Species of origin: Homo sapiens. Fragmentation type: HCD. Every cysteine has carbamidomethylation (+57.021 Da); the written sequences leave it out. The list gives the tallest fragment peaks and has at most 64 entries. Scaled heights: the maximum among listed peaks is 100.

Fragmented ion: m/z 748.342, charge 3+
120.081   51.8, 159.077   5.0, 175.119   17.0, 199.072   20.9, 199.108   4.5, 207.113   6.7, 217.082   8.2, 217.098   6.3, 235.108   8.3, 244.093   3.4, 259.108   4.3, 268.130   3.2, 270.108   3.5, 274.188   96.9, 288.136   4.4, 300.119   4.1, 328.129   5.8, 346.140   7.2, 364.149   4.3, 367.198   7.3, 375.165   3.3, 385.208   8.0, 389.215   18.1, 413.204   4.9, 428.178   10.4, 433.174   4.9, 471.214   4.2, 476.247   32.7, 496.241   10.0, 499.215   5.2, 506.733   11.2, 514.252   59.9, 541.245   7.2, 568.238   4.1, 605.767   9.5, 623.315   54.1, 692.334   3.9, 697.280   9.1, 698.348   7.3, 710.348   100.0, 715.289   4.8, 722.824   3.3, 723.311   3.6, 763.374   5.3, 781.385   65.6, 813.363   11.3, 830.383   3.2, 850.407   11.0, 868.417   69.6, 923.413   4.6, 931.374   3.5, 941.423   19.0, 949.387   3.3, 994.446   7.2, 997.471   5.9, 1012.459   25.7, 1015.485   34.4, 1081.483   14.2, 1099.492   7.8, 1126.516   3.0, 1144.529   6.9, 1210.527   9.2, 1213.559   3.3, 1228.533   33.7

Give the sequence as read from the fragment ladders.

Converting the precursor at m/z 748.342 (3+) to neutral mass gives 2242.004 Da.

y ions: C-terminus first, starting mass water plus a proton (19.018):
y1 175.119: +156.101 = R
y2 274.188: +99.069 = V
y3 389.215: +115.027 = D
y4 476.247: +87.032 = S
y5 623.315: +147.068 = F
y6 710.348: +87.033 = S
y7 781.385: +71.037 = A
y8 868.417: +87.032 = S
y9 1015.485: +147.068 = F
y10 1144.529: +129.044 = E
MH+ minus the last y ion: 1098.48 = a gap, left open

From a start of one proton (1.007), the b ions read from the N-terminal end:
b2 199.108: +198.101 = a gap that fits P + T (order open)
b4 385.208: +186.100 = a gap that fits S + V (order open)
b5 514.252: +129.044 = E
b(n) 813.363: +299.111 = a gap, left open
b(n) 941.423: +128.060 = Q
b(n) 1012.459: +71.036 = A
b(n) 1099.492: +87.033 = S
b(n) 1228.533: +129.041 = E

These singly charged ions give only part of the sequence: (198.101 Da)(186.100 Da)E(299.111 Da)QASEFSASFSDVR.

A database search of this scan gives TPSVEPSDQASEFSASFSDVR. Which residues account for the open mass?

198.101: TP, 198.100 by calculation
186.100: SV, 186.100 by calculation
299.111: PSD, 299.112 by calculation
Whole peptide: calculated 2242.003 Da, measured 2242.004.

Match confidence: almost certain
Matched peaks: 120.081 Imm-F, 159.077 AS internal, 175.119 y1, 199.072 SE-H2O internal, 199.108 b2, 207.113 FS-CO internal, 217.082 SE internal, 217.098 FS-H2O internal, 235.108 FS internal, 244.093 DQ internal, 268.130 b3-H2O, 274.188 y2, 300.119 PSD internal, 346.140 SEF-H2O internal, 364.149 SEF internal, 367.198 b4-H2O, 385.208 b4, 389.215 y3, 413.204 PSVE internal, 428.178 PSDQ internal, 476.247 y4, 496.241 b5-H2O, 499.215 PSDQA internal, 514.252 b5, 623.315 y5, 692.334 y6-H2O, 710.348 y6, 763.374 y7-H2O, 781.385 y7, 813.363 b8, 850.407 y8-H2O, 868.417 y8, 923.413 b9-H2O, 941.423 b9, 994.446 b10-H2O, 997.471 y9-H2O, 1012.459 b10, 1015.485 y9, 1081.483 b11-H2O, 1099.492 b11, 1126.516 y10-H2O, 1144.529 y10, 1210.527 b12-H2O, 1213.559 y11-H2O, 1228.533 b12